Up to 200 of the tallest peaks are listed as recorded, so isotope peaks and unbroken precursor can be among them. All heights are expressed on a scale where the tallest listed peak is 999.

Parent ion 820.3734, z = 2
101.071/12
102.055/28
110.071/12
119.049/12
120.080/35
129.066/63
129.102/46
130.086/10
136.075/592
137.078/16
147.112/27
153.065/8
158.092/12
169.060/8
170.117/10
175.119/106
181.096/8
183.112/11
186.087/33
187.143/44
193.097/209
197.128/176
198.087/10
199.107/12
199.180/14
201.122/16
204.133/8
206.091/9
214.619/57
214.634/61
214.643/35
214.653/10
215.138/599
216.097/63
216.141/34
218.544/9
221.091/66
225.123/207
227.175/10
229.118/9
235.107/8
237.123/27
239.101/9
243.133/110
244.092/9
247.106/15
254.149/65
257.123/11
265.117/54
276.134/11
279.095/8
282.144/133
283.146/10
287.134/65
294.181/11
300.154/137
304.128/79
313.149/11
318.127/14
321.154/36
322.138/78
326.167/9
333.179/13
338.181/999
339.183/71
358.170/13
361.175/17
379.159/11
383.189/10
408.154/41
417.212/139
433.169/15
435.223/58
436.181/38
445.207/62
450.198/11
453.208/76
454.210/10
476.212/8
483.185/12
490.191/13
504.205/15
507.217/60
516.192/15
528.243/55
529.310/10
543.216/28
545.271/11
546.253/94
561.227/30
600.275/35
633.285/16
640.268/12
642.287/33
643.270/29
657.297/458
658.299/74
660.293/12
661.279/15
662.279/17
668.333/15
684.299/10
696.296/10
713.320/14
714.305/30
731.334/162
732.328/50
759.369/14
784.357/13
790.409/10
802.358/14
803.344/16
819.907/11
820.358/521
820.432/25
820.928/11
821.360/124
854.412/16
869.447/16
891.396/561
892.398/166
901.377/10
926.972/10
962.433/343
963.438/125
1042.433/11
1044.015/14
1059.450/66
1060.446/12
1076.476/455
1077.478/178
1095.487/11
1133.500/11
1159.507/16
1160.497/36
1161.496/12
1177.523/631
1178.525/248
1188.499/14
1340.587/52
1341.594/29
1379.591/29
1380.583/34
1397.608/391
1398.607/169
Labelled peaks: 102.055 a1, 120.080 immonium F, 136.075 immonium Y, 137.078 immonium Y 13C, 158.092 y1-NH3, 175.119 y1, 186.087 internal NA, 193.097 internal GY-CO, 198.087 internal TN-H2O, 215.138 a2, 216.097 internal TN, 216.141 a2 13C, 221.091 internal GY, 225.123 b2-H2O, 235.107 internal AY, 237.123 internal YT-CO, 243.133 b2, 247.106 internal YT-H2O, 257.123 internal NAA, 265.117 internal YT, 279.095 internal DY, 282.144 b3-H2O, 283.146 b3-H2O 13C, 287.134 internal TNA, 300.154 b3, 304.128 internal GYT-H2O, 321.154 y2-NH3, 322.138 internal GYT, 338.181 y2, 339.183 y2 13C, 358.170 internal TNAA, 379.159 internal YTN, 435.223 internal IGYT, 436.181 y3-NH3, 445.207 b4-H2O, 450.198 internal YTNA, 453.208 y3, 454.210 y3 13C, 483.185 internal YGFD, 546.253 b5-H2O, 600.275 y4, 640.268 y5-NH3, 657.297 y5, 658.299 y5 13C, 660.293 b6-H2O, 661.279 b6-NH3, 662.279 y11-NH3 2+, 731.334 b7-H2O, 891.396 y7, 892.398 y7 13C, 962.433 y8, 963.438 y8 13C, 1059.450 y9-NH3, 1060.446 y9-NH3 13C, 1076.476 y9, 1077.478 y9 13C, 1159.507 y10-H2O, 1160.497 y10-NH3, 1161.496 y10-NH3 13C, 1177.523 y10, 1178.525 y10 13C, 1340.587 y11, 1341.594 y11 13C, 1379.591 y12-H2O, 1380.583 y12-NH3, 1397.608 y12, 1398.607 y12 13C
Possible sequences:
1) EIGYTNAAYGFDYR 99%
Precursor mass error: +0.5 ppm; Bond coverage: 11 of 13; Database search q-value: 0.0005; Measured neutral mass: 1638.732 Da; Residues whose order the peaks leave open: E1-I2, A8-Y9

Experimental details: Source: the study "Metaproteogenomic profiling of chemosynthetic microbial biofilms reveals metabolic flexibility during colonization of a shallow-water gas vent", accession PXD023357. Recorded for this sample: organism: microbial mat metagenome (Epsilon- and Gammaproteobacteria); material: filamentous microbial biofilm; setting: shallow-water marine gas vent, about 3 m depth; extract: total protein, Laemmli buffer and urea, in-gel trypsin digest; method: label-free nanoLC-MS/MS, C18, Q Exactive HF, data-dependent acquisition. The protein sample was treated with trypsin for digestion.